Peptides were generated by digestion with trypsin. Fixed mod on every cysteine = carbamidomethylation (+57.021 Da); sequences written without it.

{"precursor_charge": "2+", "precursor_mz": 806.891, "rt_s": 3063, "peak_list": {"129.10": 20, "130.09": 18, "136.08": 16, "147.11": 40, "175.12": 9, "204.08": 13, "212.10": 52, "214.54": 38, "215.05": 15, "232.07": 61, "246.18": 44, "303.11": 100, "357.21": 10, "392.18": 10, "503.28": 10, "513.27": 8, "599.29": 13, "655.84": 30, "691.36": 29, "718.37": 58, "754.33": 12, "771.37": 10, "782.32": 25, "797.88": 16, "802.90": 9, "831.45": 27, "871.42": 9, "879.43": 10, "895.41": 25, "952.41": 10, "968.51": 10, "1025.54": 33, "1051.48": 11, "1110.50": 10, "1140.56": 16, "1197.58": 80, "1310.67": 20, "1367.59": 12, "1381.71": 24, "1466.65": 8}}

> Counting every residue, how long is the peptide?
Its length is 15 residues.

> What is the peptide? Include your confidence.
ACALGDGHISQQEVK [high, 99%]

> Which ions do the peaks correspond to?
m/z 147.11: y1
m/z 246.18: y2
m/z 503.28: y4
m/z 718.37: y6
m/z 831.45: y7
m/z 968.51: y8
m/z 1025.54: y9
m/z 513.27: y9 2+
m/z 1140.56: y10
m/z 1197.58: y11
m/z 599.29: y11 2+
m/z 1310.67: y12
m/z 655.84: y12 2+
m/z 1381.71: y13
m/z 691.36: y13 2+
m/z 771.37: y14 2+
m/z 232.07: b2
m/z 303.11: b3
m/z 782.32: b8
m/z 895.41: b9
m/z 1110.50: b11
m/z 1367.59: b13
m/z 129.10: y1-H2O
m/z 130.09: y1-NH3
m/z 357.21: y3-H2O
m/z 204.08: a2
m/z 754.33: a8
m/z 797.88: precursor-H2O 2+

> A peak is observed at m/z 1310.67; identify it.
The ion y12 gives the peak at m/z 1310.67; it corresponds to the last 12 residues (LGDGHISQQEVK), charge 1+.

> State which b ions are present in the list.
b2, b3, b8, b9, b11 and b13.